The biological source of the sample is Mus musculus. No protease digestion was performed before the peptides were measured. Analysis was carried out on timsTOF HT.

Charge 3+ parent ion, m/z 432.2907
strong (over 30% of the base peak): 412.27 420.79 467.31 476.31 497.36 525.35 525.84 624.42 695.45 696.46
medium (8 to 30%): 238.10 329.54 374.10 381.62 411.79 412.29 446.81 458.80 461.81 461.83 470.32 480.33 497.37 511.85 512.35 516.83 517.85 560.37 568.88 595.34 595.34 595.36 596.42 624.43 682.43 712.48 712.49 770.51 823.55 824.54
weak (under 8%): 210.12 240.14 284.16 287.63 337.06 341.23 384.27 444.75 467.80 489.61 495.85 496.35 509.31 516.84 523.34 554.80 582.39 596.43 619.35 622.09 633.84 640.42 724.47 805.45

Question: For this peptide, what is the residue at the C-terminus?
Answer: Leucine or isoleucine [L/I].

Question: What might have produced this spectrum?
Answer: RLAAIVAKQVLL, probability 99%

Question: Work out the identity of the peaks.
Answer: 341.23 is b3; 384.27 is a4; 412.27 is b4; 412.29 is b8^2; 467.31 is b9-H2O^2; 467.80 is b9-NH3^2; 476.31 is b9^2; 497.36 is a5; 516.83 is b10-H2O^2; 525.35 is b5; 525.84 is b10^2; 582.39 is b11^2; 596.42 is a6; 624.42 is b6; 695.45 is b7; 770.51 is y7; 823.55 is b8

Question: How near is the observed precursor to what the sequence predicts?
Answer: Theoretical m/z 432.2905; mass error +0.5 ppm.

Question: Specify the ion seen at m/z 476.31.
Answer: You are looking at b9^2 at m/z 476.31, which corresponds to the first 9 residues (RLAAIVAKQ), charge 2+.

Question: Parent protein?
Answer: Large ribosomal subunit protein uL13 (Rpl13a, P19253), residues 18 to 29 (not unique: other genes encoding it, 1).